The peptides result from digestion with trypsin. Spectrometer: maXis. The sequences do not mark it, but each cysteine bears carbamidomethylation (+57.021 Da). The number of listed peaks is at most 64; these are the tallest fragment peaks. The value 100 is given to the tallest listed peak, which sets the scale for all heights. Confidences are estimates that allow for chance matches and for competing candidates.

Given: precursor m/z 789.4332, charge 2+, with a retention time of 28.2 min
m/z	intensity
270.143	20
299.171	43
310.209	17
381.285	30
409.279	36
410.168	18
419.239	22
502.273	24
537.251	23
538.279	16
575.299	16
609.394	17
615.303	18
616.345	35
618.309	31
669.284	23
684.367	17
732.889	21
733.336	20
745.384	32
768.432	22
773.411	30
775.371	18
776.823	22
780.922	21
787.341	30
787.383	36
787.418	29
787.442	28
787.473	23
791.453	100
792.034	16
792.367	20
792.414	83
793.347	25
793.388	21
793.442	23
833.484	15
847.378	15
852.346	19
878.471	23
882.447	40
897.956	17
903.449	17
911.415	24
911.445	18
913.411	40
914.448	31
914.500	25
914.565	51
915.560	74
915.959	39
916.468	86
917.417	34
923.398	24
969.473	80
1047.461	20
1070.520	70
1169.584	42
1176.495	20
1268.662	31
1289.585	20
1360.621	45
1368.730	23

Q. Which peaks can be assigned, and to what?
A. {"616.345": "y6", "745.384": "y7", "882.447": "y8", "969.473": "y9", "1070.520": "y10", "1169.584": "y11", "1268.662": "y12", "684.367": "y13 2+", "732.889": "y14 2+", "310.209": "b3", "409.279": "b4", "609.394": "b6", "833.484": "b8", "381.285": "a4", "780.922": "prec-NH3 2+"}

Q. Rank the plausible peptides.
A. LPVVVTSHESSPVAR - 99%

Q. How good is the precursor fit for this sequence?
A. m/z calculated: 789.4359. Resulting error: -3.5 ppm.